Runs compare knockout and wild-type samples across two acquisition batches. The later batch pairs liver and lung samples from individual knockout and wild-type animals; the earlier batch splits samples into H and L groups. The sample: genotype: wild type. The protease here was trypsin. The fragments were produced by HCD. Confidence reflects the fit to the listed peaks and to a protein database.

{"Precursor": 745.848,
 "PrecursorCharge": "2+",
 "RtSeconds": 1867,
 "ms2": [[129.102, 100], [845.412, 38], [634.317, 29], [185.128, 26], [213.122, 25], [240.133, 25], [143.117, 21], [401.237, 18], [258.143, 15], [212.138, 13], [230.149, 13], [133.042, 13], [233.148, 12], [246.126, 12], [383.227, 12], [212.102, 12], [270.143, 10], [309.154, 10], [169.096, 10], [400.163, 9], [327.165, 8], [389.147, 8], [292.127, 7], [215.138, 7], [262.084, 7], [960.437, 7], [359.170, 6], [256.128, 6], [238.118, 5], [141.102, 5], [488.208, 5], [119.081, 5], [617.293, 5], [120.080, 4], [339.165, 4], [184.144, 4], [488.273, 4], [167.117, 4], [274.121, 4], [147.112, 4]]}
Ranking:
- (+57.02)-VTC(+57.02)IDPNPNFEK - 0.40
Neutral mass: 1489.681 Da
Labelled peaks:
| m/z | ion |
|---|---|
| 120.08 | F immonium |
| 129.10 | a1 |
| 133.04 | C(cam) immonium |
| 147.11 | y1 |
| 212.10 | internal-PN |
| 230.15 | a2 |
| 240.13 | b2-18 |
| 246.13 | internal-C(+57.02)I-28 |
| 258.14 | b2 |
| 262.08 | internal-TC(+57.02) |
| 274.12 | internal-C(+57.02)I |
| 309.15 | internal-PNP |
| 359.17 | internal-PNF |
| 389.15 | internal-C(+57.02)ID |
| 400.16 | b3-18 |
| 488.21 | internal-PNFE |
| 634.32 | y5 |
| 845.41 | y7 |
| 960.44 | y8 |